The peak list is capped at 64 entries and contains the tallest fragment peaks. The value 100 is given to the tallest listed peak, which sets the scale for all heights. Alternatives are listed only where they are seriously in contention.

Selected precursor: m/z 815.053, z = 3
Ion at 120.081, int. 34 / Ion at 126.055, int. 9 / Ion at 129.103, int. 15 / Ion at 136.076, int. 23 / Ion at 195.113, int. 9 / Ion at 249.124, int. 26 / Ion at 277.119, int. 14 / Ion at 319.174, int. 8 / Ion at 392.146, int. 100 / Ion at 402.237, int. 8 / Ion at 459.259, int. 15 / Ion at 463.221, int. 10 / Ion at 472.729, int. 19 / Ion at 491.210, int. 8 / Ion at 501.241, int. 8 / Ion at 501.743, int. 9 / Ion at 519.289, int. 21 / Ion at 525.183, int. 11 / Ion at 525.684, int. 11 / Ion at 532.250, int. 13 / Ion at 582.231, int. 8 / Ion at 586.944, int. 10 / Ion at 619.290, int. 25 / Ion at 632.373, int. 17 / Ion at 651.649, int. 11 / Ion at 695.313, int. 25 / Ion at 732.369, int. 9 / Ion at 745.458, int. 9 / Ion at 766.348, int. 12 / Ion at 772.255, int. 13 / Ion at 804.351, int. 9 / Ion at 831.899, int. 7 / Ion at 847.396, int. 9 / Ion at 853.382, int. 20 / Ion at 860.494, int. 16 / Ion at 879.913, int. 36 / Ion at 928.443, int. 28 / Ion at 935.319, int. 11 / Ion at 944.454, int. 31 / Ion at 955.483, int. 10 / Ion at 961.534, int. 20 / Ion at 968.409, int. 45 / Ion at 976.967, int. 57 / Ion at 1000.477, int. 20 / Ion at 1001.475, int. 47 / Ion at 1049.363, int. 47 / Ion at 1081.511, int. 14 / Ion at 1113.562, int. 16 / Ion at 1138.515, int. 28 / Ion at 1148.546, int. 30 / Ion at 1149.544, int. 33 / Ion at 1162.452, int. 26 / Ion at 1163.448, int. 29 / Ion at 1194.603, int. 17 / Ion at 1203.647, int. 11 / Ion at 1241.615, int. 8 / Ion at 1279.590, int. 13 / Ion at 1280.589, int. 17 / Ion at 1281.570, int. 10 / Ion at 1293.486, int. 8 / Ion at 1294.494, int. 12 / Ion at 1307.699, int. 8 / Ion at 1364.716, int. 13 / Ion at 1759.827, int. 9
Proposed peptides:
  [Delta:H(2)C(2)]-SYDVPPPPMEPDHPFYSNISK (30%)
Annotation:
Ion at 120.081, int. 34 "immonium F" / Ion at 126.055, int. 9 "n/a" / Ion at 129.103, int. 15 "y1-18" / Ion at 136.076, int. 23 "immonium Y" / Ion at 195.113, int. 9 "n/a" / Ion at 249.124, int. 26 "a2" / Ion at 277.119, int. 14 "b2" / Ion at 319.174, int. 8 "n/a" / Ion at 392.146, int. 100 "b3" / Ion at 402.237, int. 8 "n/a" / Ion at 459.259, int. 15 "n/a" / Ion at 463.221, int. 10 "a4" / Ion at 472.729, int. 19 "n/a" / Ion at 491.210, int. 8 "b4" / Ion at 501.241, int. 8 "n/a" / Ion at 501.743, int. 9 "n/a" / Ion at 519.289, int. 21 "n/a" / Ion at 525.183, int. 11 "n/a" / Ion at 525.684, int. 11 "n/a" / Ion at 532.250, int. 13 "n/a" / Ion at 582.231, int. 8 "n/a" / Ion at 586.944, int. 10 "n/a" / Ion at 619.290, int. 25 "n/a" / Ion at 632.373, int. 17 "n/a" / Ion at 651.649, int. 11 "n/a" / Ion at 695.313, int. 25 "n/a" / Ion at 732.369, int. 9 "n/a" / Ion at 745.458, int. 9 "n/a" / Ion at 766.348, int. 12 "n/a" / Ion at 772.255, int. 13 "n/a" / Ion at 804.351, int. 9 "n/a" / Ion at 831.899, int. 7 "n/a" / Ion at 847.396, int. 9 "n/a" / Ion at 853.382, int. 20 "n/a" / Ion at 860.494, int. 16 "n/a" / Ion at 879.913, int. 36 "y15^2" / Ion at 928.443, int. 28 "y16^2" / Ion at 935.319, int. 11 "n/a" / Ion at 944.454, int. 31 "n/a" / Ion at 955.483, int. 10 "y8" / Ion at 961.534, int. 20 "n/a" / Ion at 968.409, int. 45 "n/a" / Ion at 976.967, int. 57 "y17^2" / Ion at 1000.477, int. 20 "n/a" / Ion at 1001.475, int. 47 "n/a" / Ion at 1049.363, int. 47 "n/a" / Ion at 1081.511, int. 14 "n/a" / Ion at 1113.562, int. 16 "n/a" / Ion at 1138.515, int. 28 "n/a" / Ion at 1148.546, int. 30 "n/a" / Ion at 1149.544, int. 33 "n/a" / Ion at 1162.452, int. 26 "n/a" / Ion at 1163.448, int. 29 "n/a" / Ion at 1194.603, int. 17 "n/a" / Ion at 1203.647, int. 11 "n/a" / Ion at 1241.615, int. 8 "n/a" / Ion at 1279.590, int. 13 "n/a" / Ion at 1280.589, int. 17 "n/a" / Ion at 1281.570, int. 10 "n/a" / Ion at 1293.486, int. 8 "n/a" / Ion at 1294.494, int. 12 "n/a" / Ion at 1307.699, int. 8 "n/a" / Ion at 1364.716, int. 13 "n/a" / Ion at 1759.827, int. 9 "n/a"

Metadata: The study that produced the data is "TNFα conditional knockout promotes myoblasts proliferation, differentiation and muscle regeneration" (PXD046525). Source species: Mus musculus. Protease: trypsin. Instrument: Orbitrap Exploris 480, HCD.